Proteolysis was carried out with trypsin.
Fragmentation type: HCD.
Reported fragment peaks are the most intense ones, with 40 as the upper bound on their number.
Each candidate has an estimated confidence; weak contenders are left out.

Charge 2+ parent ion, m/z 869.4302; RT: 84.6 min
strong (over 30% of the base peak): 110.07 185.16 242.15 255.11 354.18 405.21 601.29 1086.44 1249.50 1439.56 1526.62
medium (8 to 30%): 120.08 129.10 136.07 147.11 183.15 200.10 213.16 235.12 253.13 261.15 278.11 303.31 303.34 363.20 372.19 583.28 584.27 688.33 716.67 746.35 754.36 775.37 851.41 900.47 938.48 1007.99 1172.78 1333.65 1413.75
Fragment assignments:
mz,ion
147.11,y1
261.15,y2
601.29,y5
688.33,y6
938.48,y8
1333.65,y11
242.15,b2
405.21,b3
129.10,y1-H2O
583.28,y5-H2O
584.27,y5-NH3
110.07,imm. H
120.08,imm. F
136.07,imm. Y
Proposed sequence: LQYFFTHLSPQDNK - 99%
Modifications: none
Molecular formula: C81H116N20O23
Error: -3.7 ppm
Cleavages seen: 7 of 13
Observed mass: 1736.846 Da
Order not fixed by the main ion series: L1-Q2, F4-T6, H7-L8, P10-D12